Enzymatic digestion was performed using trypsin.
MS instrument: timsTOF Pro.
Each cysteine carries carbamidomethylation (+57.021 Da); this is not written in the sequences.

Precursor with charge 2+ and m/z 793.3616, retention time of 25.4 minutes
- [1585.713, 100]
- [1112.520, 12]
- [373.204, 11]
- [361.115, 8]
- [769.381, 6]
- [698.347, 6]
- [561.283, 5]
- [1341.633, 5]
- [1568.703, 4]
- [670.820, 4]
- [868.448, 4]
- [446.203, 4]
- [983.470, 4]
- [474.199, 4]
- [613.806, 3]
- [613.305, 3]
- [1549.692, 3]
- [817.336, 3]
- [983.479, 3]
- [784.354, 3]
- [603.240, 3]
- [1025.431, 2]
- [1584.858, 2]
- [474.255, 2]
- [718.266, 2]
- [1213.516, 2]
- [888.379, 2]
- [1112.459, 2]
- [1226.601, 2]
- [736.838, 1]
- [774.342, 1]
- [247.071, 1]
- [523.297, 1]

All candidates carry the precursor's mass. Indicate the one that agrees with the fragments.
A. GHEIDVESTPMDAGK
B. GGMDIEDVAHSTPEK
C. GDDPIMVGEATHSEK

Choose B, GGMDIEDVAHSTPEK.

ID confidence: 0.99
Labelled peaks: {"b4": 361.12, "y3": 373.20, "a5": 446.20, "b5": 474.20, "y4": 474.26, "y5": 561.28, "b6": 603.24, "y11^2+": 613.31, "y11^2+ M+1": 613.81, "y12^2+": 670.82, "y6": 698.35, "b7": 718.27, "y7": 769.38, "precursor-H2O^2+": 784.35, "b8": 817.34, "y8": 868.45, "b9": 888.38, "y9": 983.48, "b10": 1025.43, "b11": 1112.46, "y10": 1112.52, "b12": 1213.52, "precursor": 1585.71}